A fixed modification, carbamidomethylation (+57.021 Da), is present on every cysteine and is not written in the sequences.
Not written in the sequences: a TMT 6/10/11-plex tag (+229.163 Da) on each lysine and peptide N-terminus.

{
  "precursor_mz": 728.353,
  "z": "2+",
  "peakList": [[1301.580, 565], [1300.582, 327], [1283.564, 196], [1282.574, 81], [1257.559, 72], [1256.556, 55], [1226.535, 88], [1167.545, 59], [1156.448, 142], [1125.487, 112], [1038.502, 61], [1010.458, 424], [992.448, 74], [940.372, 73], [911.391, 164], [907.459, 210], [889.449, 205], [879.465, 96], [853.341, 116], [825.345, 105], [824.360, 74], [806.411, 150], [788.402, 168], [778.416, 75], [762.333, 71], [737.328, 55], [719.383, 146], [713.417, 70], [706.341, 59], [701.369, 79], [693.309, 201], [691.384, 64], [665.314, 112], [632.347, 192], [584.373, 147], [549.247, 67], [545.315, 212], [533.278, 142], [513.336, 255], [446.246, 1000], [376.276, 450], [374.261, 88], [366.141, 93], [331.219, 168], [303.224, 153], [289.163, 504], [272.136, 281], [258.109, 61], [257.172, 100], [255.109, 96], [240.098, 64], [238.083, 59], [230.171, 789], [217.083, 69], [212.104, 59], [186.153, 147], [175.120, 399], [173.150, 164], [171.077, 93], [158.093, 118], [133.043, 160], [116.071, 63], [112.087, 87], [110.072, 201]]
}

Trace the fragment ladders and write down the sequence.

Precursor m/z = 728.353, charge = 2+, neutral mass = 1454.691 Da.

y series | from C-terminus | start H2O + H+ (19.018):
y1 175.120: +156.102 = R
y2 289.163: +114.043 = N
y4 549.247: +260.084 = a gap that could be E + M
y6 737.328: +188.081 = a gap that could be G + M, or S + T
y7 824.360: +87.032 = S
y8 911.391: +87.031 = S
y9 1010.458: +99.067 = V
y10 1125.487: +115.029 = a mass that would fit D
Gap from the last y ion to MH+: 330.21 = T with the terminal +229.16

Here is the b series, read from the N-terminus and starting from a proton (1.007):
b1 331.219: +330.212 = T with the terminal +229.16
b2 446.246: +115.027 = a mass that would fit D
b3 545.315: +99.069 = V
b4 632.347: +87.032 = S
b5 719.383: +87.036 = S
b6 806.411: +87.028 = S
b7 907.459: +101.048 = T
b8 1038.502: +131.043 = M
b9 1167.545: +129.043 = E
From the last b ion to the whole peptide (MH+ - H2O): 270.14 = a gap that could be N + R

Combined: T[115.027 Da]VSSSTMENR. These steps give only the mass of each gap.

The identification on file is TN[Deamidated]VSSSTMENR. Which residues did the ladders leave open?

Gap 115.027 -> N[Deamidated] (115.027)
Whole peptide: calculated 1454.687 Da, measured 1454.691.

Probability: 99%
Labelled peaks: {"112.087": "Imm-R-NH3", "158.093": "y1-NH3", "175.120": "y1", "230.171": "intact tag", "272.136": "y2-NH3", "289.163": "y2", "303.224": "a1", "331.219": "b1", "446.246": "b2", "545.315": "b3", "549.247": "y4", "632.347": "b4", "691.384": "a5", "701.369": "b5-H2O", "719.383": "b5", "737.328": "y6", "778.416": "a6", "788.402": "b6-H2O", "806.411": "b6", "824.360": "y7", "879.465": "a7", "889.449": "b7-H2O", "907.459": "b7", "911.391": "y8", "992.448": "y9-H2O", "1010.458": "y9", "1038.502": "b8", "1125.487": "y10", "1167.545": "b9"}